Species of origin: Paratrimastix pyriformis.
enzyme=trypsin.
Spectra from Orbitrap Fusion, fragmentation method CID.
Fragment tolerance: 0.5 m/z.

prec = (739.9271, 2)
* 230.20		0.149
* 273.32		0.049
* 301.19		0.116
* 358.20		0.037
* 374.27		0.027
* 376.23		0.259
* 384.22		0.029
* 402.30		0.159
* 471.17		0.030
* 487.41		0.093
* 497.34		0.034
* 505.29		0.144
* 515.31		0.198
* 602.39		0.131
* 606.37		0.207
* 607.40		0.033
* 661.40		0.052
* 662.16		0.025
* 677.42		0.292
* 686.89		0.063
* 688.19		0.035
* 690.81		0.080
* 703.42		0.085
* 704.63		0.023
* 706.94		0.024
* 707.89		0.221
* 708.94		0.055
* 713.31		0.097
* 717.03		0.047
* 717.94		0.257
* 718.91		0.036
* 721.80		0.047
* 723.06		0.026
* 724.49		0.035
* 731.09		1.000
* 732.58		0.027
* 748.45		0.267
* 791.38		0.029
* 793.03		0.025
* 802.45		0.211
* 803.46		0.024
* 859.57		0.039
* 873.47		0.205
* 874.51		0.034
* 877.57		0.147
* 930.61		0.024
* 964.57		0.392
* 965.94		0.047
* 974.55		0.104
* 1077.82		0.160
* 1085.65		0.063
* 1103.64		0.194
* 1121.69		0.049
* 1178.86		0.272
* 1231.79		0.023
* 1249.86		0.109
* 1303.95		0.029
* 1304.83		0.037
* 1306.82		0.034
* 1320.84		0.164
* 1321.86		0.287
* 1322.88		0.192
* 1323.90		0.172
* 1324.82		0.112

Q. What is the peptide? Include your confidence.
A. (+229.16)-ATLSEAATEK(+229.16)
Estimated confidence: 99%
Alternative assignments: nothing close

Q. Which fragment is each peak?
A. 731.09 -> parent-H2O 2+; 964.57 -> y7; 677.42 -> y4; 748.45 -> y5; 376.23 -> y1; 802.45 -> b6; 606.37 -> y3; 873.47 -> b7; 515.31 -> b3; 1103.64 -> b9; 402.30 -> b2; 877.57 -> y6; 505.29 -> y2; 602.39 -> b4; 301.19 -> b1; 974.55 -> b8; 713.31 -> b5-H2O; 487.41 -> a3 or y2-H2O; 703.42 -> a5; 1085.65 -> b9-H2O; 273.32 -> a1; 859.57 -> y6-H2O; 358.20 -> y1-H2O; 497.34 -> b3-H2O; 874.51 -> b7 M+1; 607.40 -> y3 M+1; 384.22 -> b2-H2O; 374.27 -> a2; 803.46 -> b6 M+1